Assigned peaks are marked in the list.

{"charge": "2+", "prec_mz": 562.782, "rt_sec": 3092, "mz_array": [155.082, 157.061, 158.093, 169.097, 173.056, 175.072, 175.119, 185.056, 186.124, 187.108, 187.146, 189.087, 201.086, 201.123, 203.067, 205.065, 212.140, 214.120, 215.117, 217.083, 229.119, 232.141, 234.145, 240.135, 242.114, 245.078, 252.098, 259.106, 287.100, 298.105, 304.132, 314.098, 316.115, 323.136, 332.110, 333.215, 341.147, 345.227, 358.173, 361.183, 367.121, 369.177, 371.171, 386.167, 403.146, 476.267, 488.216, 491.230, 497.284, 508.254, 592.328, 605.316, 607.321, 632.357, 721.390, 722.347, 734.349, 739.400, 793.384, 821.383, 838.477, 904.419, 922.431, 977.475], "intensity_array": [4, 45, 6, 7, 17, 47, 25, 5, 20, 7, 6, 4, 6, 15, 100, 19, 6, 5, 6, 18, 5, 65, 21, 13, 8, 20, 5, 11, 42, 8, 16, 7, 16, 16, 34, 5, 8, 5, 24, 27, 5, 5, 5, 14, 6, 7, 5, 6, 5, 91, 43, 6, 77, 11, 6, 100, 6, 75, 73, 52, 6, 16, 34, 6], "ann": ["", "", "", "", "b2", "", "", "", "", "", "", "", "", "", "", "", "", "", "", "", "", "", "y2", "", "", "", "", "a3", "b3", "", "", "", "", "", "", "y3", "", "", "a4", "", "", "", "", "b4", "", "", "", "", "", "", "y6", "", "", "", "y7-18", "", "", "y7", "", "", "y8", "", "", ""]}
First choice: GDNVFGTTVSK
Probability correct: 0.99
Modifications: none
Elemental formula: C48H77N13O18
Calculated monoisotopic mass: 1123.5510 Da
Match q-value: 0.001
Observed mass: 1123.549 Da

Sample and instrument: Experimental condition: organism: Thalassiosira pseudonana; strain: CCMP1335; material: whole cells; treatment: cobalt added (no zinc); time: log phase; medium: EDTA-buffered trace metal seawater medium. Digest: trypsin. Which instrument? Q Exactive.